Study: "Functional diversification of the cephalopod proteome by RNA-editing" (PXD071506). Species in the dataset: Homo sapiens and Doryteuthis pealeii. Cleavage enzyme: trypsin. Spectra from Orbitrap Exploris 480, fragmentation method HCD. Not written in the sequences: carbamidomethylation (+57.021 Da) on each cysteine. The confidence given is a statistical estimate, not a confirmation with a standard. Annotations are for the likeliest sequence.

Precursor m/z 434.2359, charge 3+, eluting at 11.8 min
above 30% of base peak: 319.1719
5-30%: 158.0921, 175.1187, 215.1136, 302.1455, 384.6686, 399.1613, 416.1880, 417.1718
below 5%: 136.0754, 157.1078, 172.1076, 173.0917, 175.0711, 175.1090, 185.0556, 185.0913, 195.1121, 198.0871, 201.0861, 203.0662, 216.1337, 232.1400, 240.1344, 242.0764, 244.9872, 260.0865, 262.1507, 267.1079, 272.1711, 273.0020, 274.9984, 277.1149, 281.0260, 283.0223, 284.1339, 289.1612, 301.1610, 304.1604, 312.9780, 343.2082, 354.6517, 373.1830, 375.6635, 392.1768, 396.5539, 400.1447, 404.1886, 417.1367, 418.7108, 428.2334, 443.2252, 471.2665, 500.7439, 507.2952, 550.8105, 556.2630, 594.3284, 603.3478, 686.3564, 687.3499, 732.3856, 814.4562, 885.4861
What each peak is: 175.1187 (y1 +R); 272.1711 (y2 +P); 343.2082 (y3 +A); 172.1076 (y3++); 471.2665 (y4 +Q); 686.3564 (y6 +SQ); 814.4562 (y7 +K); 885.4861 (y8 +A); 507.2952 (y9++ +K); 550.8105 (y10++ +S); 594.3284 (y11++ +S); 396.5539 (y11+++); 201.0861 (b2 +[+42.0106]-AS); 157.1078 (y1-H2O); 158.0921 (y1-NH3); 173.0917 (a2); 428.2334 (prec-H2O+++)
First choice: [+42.0106]-ASSKAKSQQAPR
ID confidence: 99%
Error: -2.8 ppm; Matched intensity: 23%; Bond coverage: 10 of 11; From protein: Sodium/potassium-transporting ATPase subunit alpha (A4LAB2); Measured neutral mass: 1299.686 Da; Order not fixed by the main ion series: S7-Q8